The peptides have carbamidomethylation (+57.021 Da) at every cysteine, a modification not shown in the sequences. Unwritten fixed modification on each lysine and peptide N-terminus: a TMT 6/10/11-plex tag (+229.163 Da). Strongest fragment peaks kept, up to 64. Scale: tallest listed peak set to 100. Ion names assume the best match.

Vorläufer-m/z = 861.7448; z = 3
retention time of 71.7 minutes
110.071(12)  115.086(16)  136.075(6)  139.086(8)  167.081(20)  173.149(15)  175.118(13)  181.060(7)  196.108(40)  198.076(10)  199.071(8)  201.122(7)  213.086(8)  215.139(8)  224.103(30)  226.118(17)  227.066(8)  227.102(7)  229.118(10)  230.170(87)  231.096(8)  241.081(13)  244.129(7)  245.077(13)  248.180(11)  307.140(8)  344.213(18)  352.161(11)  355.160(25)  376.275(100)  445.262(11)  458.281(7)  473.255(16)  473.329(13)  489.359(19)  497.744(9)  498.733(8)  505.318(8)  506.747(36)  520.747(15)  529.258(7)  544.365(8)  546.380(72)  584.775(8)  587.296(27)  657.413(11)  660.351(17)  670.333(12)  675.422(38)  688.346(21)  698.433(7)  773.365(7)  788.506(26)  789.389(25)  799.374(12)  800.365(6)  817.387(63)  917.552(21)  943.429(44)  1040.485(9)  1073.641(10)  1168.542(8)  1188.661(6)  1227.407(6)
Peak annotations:
y1	376.275
y2	489.359
y3	546.380
y4	675.422
y5	788.506
y6	917.552
y8	1073.641
y9	1188.661
b1	344.213
b2	473.255
b3	587.296
b4	688.346
b5	817.387
y4-H2O	657.413
b4-H2O	670.333
b5-H2O	799.374
b5-NH3	800.365
b7-H3PO4	943.429
b8-H3PO4	1040.485
b9-H3PO4	1168.542
a2	445.262
a4	660.351
a5	789.389
internal VE-CO	201.122
internal TE-H2O	213.086
internal PQ	226.118
internal ED-H2O	227.066
internal VE	229.118
internal TE	231.096
internal ED	245.077
internal PQE	355.160
whole tag	230.170
Peptide: NENTEGS(+79.97)PQEDGVELEGLK
Est. probability: 0.99
Runners-up: nothing close
Modifications: phosphorylation on S7
Elemental formula: C99[13C]8H174N25[15N]2O44P
Cleavages seen: 13 of 18
From protein: DNA topoisomerase 2-alpha (TOP2A, P11388)
Precursor neutral mass: 2582.213 Da
Order taken from the database: G6-E10, G12-V13

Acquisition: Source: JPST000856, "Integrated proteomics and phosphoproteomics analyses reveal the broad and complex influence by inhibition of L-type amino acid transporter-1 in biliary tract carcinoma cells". Sample: Homo sapiens. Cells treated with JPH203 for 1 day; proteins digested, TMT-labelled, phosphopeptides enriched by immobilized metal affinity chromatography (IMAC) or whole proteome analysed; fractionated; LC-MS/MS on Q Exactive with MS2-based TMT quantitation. Sample details: strain: HuCCT1; material: biliary tract cancer cells; extract: IMAC phosphopeptide enrichment. Protease: trypsin. Run on Q Exactive.